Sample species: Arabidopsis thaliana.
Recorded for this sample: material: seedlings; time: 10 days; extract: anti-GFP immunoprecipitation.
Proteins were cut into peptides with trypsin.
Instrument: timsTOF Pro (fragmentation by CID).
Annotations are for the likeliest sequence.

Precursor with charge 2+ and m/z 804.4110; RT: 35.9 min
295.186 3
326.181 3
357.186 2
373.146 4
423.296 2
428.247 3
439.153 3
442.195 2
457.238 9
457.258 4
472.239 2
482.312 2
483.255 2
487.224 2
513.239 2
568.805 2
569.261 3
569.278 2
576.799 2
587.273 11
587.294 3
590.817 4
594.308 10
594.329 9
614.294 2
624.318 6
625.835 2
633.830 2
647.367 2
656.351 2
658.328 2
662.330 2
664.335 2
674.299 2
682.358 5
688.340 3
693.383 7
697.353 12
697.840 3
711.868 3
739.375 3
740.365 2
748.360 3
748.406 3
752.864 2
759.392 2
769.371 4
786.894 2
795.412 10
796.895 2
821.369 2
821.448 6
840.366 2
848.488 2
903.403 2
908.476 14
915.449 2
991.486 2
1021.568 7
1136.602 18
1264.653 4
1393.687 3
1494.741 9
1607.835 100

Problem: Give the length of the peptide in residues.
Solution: 13 residues in total.

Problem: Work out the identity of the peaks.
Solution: 457.238 y3 +YFK; 594.308 y4 +H; 693.383 y5 +V; 821.448 y6 +Q; 908.476 y7 +S; 1021.568 y8 +L; 1136.602 y9 +D; 568.805 y9²⁺; 1264.653 y10 +Q; 1393.687 y11 +E; 697.353 y11²⁺; 1494.741 y12 +T; 472.239 b4; 587.273 b5 +D; 915.449 b8 +LSQ; 624.318 y10-NH3²⁺; 688.340 y11-H2O²⁺; 569.261 b5-H2O; 682.358 b6-H2O; 769.371 b7-H2O; 795.412 parent-H2O²⁺

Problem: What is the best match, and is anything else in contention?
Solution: ITEQDLSQVHYFK
Conf.: very strong, 99%
Alternative assignments: n/a